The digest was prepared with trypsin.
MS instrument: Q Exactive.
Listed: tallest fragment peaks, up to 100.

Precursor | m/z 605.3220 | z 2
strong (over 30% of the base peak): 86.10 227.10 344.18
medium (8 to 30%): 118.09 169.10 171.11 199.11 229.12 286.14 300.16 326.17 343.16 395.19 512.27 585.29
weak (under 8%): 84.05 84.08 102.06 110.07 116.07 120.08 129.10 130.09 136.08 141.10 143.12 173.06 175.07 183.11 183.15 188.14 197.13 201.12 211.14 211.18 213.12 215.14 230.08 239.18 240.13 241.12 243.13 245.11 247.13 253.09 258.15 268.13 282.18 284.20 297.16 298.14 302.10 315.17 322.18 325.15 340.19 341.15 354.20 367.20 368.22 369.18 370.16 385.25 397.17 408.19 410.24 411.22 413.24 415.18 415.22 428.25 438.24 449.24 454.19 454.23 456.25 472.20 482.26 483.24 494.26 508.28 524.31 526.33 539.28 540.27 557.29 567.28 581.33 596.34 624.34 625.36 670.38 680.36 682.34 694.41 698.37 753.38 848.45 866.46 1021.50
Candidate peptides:
* GDLGIEIPAPEV (prob. 99%)
Chemical formula: C54H88N12O19
Calculated monoisotopic mass: 1208.6289 Da
Error: +0.5 ppm
Matched intensity: 80%
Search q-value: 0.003
Observed mass: 1208.629 Da
Ion assignments: imm E-H2O (84.05), imm L/I (86.10), imm E (102.06), y(1) (118.09), internal-PA-CO (141.10), internal-LG-CO (143.12), internal-PA (169.10), internal-LG (171.11), b(2) (173.06), internal-IP-CO (183.15), internal-PE-CO (199.11), internal-IP (211.14), internal-IE-CO (215.14), internal-PE (227.10), y(2)-H2O (229.12), internal-IE (243.13), y(2) (247.13), a(3) (258.15), b(3)-H2O (268.13), internal-IPA (282.18), internal-LGI (284.20), b(3) (286.14), internal-APE (298.14), internal-GIE (300.16), a(4) (315.17), internal-EIP-H2O (322.18), b(4)-H2O (325.15), y(3)-H2O (326.17), internal-EIP (340.19), b(4) (343.16), y(3) (344.18), internal-PAPE (395.19), internal-EIPA (411.22), internal-LGIE (413.24), y(4) (415.22), a(5) (428.25), b(5)-H2O (438.24), b(5) (456.25), y(5)-H2O (494.26), y(5) (512.27), a(6) (557.29), b(6)-H2O (567.28), b(6) (585.29), y(6) (625.36), a(7) (670.38), b(7)-H2O (680.36), b(7) (698.37), b(9)-H2O (848.45), b(9) (866.46)